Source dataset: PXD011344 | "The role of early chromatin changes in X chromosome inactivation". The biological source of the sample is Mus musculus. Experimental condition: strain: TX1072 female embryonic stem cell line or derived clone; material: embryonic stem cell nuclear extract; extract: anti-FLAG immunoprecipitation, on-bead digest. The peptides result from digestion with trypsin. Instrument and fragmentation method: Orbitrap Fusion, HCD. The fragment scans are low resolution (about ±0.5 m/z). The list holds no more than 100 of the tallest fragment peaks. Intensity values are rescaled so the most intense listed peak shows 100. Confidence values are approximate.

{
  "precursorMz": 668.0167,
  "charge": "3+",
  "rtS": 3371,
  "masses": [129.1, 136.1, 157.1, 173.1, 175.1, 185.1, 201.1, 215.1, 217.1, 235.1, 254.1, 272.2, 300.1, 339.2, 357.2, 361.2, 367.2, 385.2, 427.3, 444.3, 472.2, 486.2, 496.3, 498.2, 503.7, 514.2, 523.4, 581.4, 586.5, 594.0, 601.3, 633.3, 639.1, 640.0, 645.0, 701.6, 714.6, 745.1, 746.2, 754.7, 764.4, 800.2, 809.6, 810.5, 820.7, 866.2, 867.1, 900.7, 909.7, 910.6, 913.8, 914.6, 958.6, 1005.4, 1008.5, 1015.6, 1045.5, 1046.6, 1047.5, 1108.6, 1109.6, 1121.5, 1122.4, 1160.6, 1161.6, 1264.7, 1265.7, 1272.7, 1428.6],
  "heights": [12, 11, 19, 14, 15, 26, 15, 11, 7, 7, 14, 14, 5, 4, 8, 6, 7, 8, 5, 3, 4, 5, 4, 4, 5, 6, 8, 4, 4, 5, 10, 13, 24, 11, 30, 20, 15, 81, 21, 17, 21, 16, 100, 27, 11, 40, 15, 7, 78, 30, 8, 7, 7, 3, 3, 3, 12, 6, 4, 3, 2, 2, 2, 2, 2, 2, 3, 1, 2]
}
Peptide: SPSLESLSRPPSLGFGNTR
Chance of being right: 99%
PTMs: none | Theoretical neutral mass: 2001.0280 Da | Share of listed intensity explained: 62% | Backbone bonds with an ion: 10 of 18 | Protein: Cytospin-B (Specc1, Q5SXY1) | Location: 912-930 | Species: Mus musculus | Order not shown by the fragments: S8-R9, P10-S12, L13-T18
Marked peaks: y1 (175.1), y7 (764.4), y10 (1045.5), y10(2+) (523.4), y12(2+) (645.0), y13(2+) (701.6), y14(2+) (745.1), y15(2+) (809.6), y16(2+) (866.2), y17(2+) (909.7), y18(3+) (639.1), b2 (185.1), b3 (272.2), b4 (385.2), b5 (514.2), y6-H2O (633.3), b3-H2O (254.1), b4-H2O (367.2), b5-H2O (496.3), a4 (357.2), a5 (486.2), a2 or y1-H2O (157.1), b6 or y11(2+) (601.3), y10 isotope (1046.6)